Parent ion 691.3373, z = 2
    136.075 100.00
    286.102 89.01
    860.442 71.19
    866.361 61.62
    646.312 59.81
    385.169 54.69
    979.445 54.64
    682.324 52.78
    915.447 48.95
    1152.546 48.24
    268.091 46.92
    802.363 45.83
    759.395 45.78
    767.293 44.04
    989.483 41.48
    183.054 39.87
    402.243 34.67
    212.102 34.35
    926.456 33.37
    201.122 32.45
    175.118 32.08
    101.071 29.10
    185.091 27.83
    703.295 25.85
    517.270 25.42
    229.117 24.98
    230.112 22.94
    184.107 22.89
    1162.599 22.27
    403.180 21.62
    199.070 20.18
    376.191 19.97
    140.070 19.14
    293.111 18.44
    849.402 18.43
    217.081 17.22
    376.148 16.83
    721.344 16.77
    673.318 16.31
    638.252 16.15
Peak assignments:
101.071	a1
136.075	immonium Y
175.118	y1
212.102	b2-H2O
230.112	b2
293.111	YE internal
376.148	b3-NH3
402.243	y3
517.270	y4
646.312	y5
682.324	prec-H2O 2+
759.395	y6
860.442	y7
989.483	y8
1152.546	y9
Peptide call: QTYETIEDNIR
How sure: high, 90%
Modified residues: none
Chemical formula: C58H92N16O23
Theoretical neutral mass: 1380.6521 Da
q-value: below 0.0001
Protein: Aminopeptidase (ERAP1, A0A671WWW6)
Measured neutral mass: 1380.660 Da
Order not fixed by the main ion series: Q1-T2, N9-I10
Further peaks fit a co-eluting peptide: DTSVIVEM(ox)DNSR, charge 2, m/z 691.32; its peaks: b2 217.081, y3 376.191, b4 403.180, y5 638.252, y6 767.293, y7 866.361, y8 979.445

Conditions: The sample under study is from Sparus aurata. Sample details: material: skin mucus; treatment: hypoxia. Proteins were proteolysed with trypsin. For these measurements the instrument was Q Exactive.